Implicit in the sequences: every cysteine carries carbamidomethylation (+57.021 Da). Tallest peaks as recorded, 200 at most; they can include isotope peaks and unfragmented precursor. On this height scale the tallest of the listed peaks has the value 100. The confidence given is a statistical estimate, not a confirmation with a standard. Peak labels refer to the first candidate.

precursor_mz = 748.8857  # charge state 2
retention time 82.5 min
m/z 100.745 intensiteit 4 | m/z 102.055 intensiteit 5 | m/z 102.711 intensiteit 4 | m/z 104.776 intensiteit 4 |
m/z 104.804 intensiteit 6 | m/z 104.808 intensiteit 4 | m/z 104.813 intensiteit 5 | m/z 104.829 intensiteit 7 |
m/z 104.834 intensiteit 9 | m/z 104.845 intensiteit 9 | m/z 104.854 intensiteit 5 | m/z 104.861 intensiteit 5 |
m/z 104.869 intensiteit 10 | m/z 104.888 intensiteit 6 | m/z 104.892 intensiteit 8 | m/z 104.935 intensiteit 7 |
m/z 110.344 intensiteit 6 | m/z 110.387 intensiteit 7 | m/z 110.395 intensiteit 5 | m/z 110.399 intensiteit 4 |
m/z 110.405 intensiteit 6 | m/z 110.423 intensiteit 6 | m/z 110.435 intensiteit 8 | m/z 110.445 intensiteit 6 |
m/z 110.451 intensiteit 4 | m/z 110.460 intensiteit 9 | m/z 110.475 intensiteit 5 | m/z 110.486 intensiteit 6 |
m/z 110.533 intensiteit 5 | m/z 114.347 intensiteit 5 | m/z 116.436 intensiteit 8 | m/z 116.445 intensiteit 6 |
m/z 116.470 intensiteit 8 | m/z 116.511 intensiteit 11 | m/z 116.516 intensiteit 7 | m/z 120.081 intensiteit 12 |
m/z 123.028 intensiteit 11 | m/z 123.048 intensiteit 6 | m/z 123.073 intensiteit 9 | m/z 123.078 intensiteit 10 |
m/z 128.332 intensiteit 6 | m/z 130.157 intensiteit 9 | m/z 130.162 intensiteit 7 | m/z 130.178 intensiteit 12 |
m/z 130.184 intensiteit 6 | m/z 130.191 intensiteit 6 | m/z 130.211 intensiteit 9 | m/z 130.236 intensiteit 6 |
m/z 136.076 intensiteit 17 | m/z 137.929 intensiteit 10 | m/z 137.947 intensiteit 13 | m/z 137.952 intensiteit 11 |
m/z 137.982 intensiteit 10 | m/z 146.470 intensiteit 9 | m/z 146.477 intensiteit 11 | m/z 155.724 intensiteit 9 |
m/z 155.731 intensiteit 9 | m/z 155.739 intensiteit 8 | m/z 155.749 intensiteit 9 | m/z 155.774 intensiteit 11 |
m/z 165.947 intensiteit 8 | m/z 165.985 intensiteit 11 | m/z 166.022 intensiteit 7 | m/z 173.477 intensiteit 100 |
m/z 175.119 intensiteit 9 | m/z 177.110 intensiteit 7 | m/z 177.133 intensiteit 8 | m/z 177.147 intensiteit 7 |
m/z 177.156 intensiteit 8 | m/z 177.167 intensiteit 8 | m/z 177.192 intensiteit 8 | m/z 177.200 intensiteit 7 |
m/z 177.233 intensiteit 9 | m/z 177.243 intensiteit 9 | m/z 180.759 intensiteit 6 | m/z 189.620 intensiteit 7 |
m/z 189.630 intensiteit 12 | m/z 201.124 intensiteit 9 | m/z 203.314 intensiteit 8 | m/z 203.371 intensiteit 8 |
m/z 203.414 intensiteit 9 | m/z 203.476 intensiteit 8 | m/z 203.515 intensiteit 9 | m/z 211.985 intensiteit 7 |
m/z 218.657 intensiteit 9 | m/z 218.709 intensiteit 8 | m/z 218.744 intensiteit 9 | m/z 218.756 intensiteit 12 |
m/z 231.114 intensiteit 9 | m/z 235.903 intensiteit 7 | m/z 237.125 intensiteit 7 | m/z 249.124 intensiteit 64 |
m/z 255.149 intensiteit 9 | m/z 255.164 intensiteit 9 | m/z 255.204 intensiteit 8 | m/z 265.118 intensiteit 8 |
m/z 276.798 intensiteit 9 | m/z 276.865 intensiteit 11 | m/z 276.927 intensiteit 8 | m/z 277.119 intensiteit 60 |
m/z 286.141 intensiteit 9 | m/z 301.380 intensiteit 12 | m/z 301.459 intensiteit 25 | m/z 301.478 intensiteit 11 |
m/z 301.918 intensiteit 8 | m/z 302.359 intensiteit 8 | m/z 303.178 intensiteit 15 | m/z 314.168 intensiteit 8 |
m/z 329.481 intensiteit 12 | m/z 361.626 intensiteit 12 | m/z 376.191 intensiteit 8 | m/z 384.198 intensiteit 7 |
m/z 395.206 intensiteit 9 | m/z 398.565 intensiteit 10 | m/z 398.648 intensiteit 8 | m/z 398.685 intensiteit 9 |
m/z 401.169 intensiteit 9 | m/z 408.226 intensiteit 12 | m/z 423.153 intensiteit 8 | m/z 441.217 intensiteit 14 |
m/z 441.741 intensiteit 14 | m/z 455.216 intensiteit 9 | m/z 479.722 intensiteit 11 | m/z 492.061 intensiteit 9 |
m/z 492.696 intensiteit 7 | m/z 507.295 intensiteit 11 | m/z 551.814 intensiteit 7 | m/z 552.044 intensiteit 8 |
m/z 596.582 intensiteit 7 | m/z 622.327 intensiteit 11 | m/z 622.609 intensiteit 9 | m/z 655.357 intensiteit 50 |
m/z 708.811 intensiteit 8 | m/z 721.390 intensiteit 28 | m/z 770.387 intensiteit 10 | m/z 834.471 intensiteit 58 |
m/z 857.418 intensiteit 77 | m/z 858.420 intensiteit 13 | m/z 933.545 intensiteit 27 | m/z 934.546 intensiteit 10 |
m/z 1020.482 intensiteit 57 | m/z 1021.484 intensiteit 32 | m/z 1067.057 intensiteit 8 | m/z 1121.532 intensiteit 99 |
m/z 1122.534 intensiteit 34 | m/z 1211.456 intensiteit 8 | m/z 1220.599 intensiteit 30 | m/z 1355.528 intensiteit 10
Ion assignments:
408.226  y3+
507.295  y4+
622.327  y5+
721.390  y6+
834.471  y7+
933.545  y8+
286.141  b3+
401.169  b4+
120.081  immonium F
136.076  immonium Y
934.546  y8+ 13C
Candidate: LGDDYVLVDVNFK
Certainty: 90%
Competing matches: n/a
Modified residues: none; Calculated monoisotopic mass: 1495.7559 Da; Share of listed intensity explained: 11%; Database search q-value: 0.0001; Taxon: Nitratidesulfovibrio vulgaris; Residues whose order the peaks leave open: L1-D3, N11-K13
Probable co-eluting peptide: EFVTYSDFIYGR/2 at m/z 748.86, with y1+ 175.119, b2+ 277.119, b3+ 376.191, y3+ 395.206, y5+ 655.357, y6+ 770.387, y7+ 857.418, y8+ 1020.482, y9+ 1121.532, y10+ 1220.599

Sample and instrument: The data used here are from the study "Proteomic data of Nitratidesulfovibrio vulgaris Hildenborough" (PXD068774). Organism: Nitratidesulfovibrio vulgaris str. Hildenborough. Sample conditions: strain: Hildenborough DSM 644; material: whole cell pellet; treatment: no sulfamethoxazole; dose: 0 µM; medium: hydrogen, acetate, sulfate; time: day 31, late stationary phase; extract: tryptic digest of crude extract. The digestion used trypsin. Run on Orbitrap Fusion, fragmented with HCD.